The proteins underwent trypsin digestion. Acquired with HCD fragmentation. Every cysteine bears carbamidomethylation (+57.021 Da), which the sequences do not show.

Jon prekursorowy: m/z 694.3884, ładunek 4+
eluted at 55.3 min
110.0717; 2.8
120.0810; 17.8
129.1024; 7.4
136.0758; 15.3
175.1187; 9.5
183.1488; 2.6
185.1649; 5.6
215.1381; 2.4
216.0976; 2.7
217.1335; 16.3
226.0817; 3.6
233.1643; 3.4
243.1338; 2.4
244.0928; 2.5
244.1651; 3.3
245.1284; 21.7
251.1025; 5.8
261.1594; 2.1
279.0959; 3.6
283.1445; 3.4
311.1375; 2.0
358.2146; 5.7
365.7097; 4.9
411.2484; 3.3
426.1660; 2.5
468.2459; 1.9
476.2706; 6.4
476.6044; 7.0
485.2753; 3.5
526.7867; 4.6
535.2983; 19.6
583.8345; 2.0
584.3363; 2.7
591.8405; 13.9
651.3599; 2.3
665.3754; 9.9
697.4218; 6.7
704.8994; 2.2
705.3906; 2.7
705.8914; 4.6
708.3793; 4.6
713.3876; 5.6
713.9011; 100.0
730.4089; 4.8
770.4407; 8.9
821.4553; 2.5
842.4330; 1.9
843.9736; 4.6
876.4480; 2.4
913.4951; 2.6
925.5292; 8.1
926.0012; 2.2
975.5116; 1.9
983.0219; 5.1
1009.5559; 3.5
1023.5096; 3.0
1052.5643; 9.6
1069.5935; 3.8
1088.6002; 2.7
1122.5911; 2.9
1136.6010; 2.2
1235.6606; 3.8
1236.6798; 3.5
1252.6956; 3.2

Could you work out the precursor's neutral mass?
Neutral mass = 4 × (m/z − 1.00728) = 2773.524 Da.

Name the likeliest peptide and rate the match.
LVKENLIDYFIPFLPLEYRHVR, probability 99%

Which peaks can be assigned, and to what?
110.0717: imm(H), 120.0810: imm(F), 136.0758: imm(Y), 175.1187: y_1+, 185.1649: a_2+, 215.1381: int LE-CO, 216.0976: int EN-CO, 217.1335: int PF-CO, 226.0817: int EN-H2O, 233.1643: int FI-CO, 243.1338: int LE, 244.0928: int EN, 245.1284: int PF, 251.1025: int DY-CO, 261.1594: int FI, 279.0959: int DY, 283.1445: int YF-CO, 311.1375: int YF, 358.2146: int FIP, 365.7097: y_5++, 411.2484: y_3+, 426.1660: int DYF, 476.2706: y_11+++, 476.6044: y_11+++ M+1, 485.2753: int KENL, 526.7867: y_8-NH3++, 535.2983: y_8++, 584.3363: b_5+, 591.8405: y_9++, 665.3754: y_10++, 697.4218: b_6+, 704.8994: y_11-H2O++, 705.3906: y_11-NH3++, 705.8914: y_11-NH3++ M+1, 713.3876: y_5-NH3+, 713.9011: y_11++, 730.4089: y_5+, 770.4407: y_12++, 842.4330: y_6-NH3+, 843.9736: y_13++, 925.5292: b_8+, 983.0219: y_15++, 1052.5643: y_8-NH3+, 1069.5935: y_8+, 1088.6002: b_9+, 1235.6606: b_10+

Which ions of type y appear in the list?
y1, y3, y5, y8, y9, y10, y11, y12, y13 and y15.

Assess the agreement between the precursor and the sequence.
Error -2.7 ppm vs. calculated m/z 694.3903.

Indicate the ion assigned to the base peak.
The peak at m/z 713.9011 comes from y_11++, that is, the last 11 residues (PFLPLEYRHVR), charge 2+.

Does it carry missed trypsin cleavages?
n = 2; after K3 and R19.